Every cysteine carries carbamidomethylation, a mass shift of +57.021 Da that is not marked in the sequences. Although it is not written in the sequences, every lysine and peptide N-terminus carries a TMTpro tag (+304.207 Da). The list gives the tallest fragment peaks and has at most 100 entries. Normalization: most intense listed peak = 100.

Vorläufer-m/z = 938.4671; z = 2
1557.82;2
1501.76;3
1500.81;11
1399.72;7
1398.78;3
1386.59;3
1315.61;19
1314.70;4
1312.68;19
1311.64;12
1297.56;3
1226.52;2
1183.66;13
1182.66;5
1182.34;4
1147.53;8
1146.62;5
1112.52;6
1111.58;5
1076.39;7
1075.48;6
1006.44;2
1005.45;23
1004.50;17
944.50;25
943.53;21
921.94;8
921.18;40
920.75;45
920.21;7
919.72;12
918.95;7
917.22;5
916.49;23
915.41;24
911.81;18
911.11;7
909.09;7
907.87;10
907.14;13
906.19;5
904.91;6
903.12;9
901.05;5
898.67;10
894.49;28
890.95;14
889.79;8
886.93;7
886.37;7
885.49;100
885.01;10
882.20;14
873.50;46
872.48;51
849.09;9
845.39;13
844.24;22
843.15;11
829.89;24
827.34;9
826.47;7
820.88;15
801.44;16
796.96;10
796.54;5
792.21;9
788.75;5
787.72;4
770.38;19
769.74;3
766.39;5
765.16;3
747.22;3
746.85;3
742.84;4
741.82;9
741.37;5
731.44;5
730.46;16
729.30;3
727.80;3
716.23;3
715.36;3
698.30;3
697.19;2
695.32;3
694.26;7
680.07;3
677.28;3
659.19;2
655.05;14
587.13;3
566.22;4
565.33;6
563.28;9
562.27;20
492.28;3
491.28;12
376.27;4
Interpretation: ADAPAAAAAPAESTGTEA (0.75); ADAPAAAAPAAESTGTEA (0.15)
Observed mass: 1874.920 Da
Ion assignments (best match): b7 (872.48), y10-H2O (915.41), b8 (943.53), b3 (562.27), y11 (1004.50), b6 (801.44), b5 (730.46), b12 (1311.64), b2 (491.28), y17 (1500.81), b3 M+1 (563.28), y7 (694.26), y6 (565.33), y12 (1075.48), b5 M+1 (731.44), y13 (1146.62), b11 (1182.66), b10 (1111.58), y15 (1314.70), b1 (376.27), y7 M+1 (695.32), y7-NH3 (677.28), y17 M+1 (1501.76), y8-H2O (747.22), b13 (1398.78), b2 M+1 (492.28)

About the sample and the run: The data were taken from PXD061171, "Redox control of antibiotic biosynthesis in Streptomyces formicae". Organism: Streptomyces formicae. The digest was prepared with trypsin. Fragmentation by CID; spectra measured on Orbitrap Eclipse. Fragment tolerance: 0.5 m/z.